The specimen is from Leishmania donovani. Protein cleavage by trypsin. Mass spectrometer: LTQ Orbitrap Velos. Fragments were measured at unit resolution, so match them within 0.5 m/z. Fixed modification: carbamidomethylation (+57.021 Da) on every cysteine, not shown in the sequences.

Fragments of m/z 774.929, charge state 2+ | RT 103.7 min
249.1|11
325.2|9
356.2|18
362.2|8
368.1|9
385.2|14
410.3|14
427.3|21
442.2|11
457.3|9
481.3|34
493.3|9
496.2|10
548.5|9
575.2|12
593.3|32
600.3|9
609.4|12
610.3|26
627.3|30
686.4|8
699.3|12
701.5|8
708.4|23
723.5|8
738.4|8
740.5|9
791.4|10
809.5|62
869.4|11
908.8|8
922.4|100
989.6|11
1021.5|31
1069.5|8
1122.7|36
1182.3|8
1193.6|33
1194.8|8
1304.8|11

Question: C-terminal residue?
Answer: K (lysine).

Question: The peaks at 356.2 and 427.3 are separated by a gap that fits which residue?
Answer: The residue mass of alanine (A) is 71.0, which matches the gap of 71.1.

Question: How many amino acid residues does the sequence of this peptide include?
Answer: Residues: 14.

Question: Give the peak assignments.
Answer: 356.2 = b3; 410.3 = b4-17; 427.3 = b4; 481.3 = y4; 609.4 = b6-18; 610.3 = b6-17; 627.3 = b6; 708.4 = y6; 740.5 = b7; 791.4 = y7-18; 809.5 = y7; 922.4 = y8; 1021.5 = y9; 1122.7 = y10; 1193.6 = y11; 1194.8 = y11+i; 1304.8 = y12-17

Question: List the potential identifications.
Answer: INQATVITNINYGK
Confidence: 0.99

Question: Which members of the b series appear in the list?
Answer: b3, b4, b6 and b7.

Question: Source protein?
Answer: signal-recognition-particle GTPase (CGC21_16005, A0A504XU85), residues 64 to 77 (other genes whose proteins hold it: 3).

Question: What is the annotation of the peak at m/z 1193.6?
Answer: m/z: 1193.6 | Ion: y11 | Description: the last 11 residues (ATVITNINYGK), charge 1+

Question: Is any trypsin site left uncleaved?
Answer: None were missed.